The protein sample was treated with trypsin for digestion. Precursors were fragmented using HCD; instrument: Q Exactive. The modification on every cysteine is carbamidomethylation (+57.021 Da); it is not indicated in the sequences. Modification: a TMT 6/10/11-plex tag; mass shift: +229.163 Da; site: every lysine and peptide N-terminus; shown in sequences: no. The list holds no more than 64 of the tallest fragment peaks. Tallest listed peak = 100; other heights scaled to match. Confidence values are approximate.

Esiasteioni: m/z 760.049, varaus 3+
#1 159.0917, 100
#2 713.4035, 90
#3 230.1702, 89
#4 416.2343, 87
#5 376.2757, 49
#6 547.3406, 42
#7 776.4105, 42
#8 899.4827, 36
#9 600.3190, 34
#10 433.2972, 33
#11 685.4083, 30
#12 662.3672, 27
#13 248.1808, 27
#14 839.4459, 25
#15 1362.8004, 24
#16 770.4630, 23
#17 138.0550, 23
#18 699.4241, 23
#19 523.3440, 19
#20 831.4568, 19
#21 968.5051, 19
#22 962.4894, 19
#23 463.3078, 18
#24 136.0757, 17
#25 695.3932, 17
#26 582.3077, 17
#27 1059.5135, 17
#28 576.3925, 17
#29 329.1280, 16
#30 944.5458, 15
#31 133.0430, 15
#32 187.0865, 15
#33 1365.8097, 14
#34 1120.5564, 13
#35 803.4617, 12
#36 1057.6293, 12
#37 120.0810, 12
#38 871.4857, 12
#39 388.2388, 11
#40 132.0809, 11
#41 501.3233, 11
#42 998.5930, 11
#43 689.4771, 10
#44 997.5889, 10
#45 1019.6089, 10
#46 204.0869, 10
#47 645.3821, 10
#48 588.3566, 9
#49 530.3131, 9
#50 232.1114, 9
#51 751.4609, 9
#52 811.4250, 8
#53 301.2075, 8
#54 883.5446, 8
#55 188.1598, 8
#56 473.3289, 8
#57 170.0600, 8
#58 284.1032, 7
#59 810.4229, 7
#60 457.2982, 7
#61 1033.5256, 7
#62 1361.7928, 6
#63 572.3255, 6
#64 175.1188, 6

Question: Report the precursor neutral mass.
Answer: 2277.125 Da [(m/z − 1.00728) × 3].

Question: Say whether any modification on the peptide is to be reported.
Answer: No modification to report.

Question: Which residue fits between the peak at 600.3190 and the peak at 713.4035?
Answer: Gap of 113.0845 observed, consistent with residue mass 113.0841 for leucine or isoleucine (L/I).

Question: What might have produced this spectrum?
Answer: ADPSLWCVSAWNDNGK - very high

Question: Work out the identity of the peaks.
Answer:
| m/z | ion |
|---|---|
| 376.2757 | y1 |
| 433.2972 | y2 |
| 547.3406 | y3 |
| 662.3672 | y4 |
| 776.4105 | y5 |
| 962.4894 | y6 |
| 1033.5256 | y7 |
| 1120.5564 | y8 |
| 301.2075 | b1 |
| 416.2343 | b2 |
| 600.3190 | b4 |
| 713.4035 | b5 |
| 899.4827 | b6 |
| 1059.5135 | b7 |
| 530.3131 | y3-NH3 |
| 582.3077 | b4-H2O |
| 695.3932 | b5-H2O |
| 388.2388 | a2 |
| 572.3255 | a4 |
| 685.4083 | a5 |
| 871.4857 | a6 |
| 133.0430 | Imm-C(cam) |
| 159.0917 | Imm-W |
| 230.1702 | tag ion |
Probable co-eluting peptide: GTLSGWILSK (2+), giving y2 463.3078, b3 501.3233, y3 576.3925, b4 588.3566, y4 689.4771, b6 831.4568, b7 944.5458, y7 1019.6089, b8 1057.6293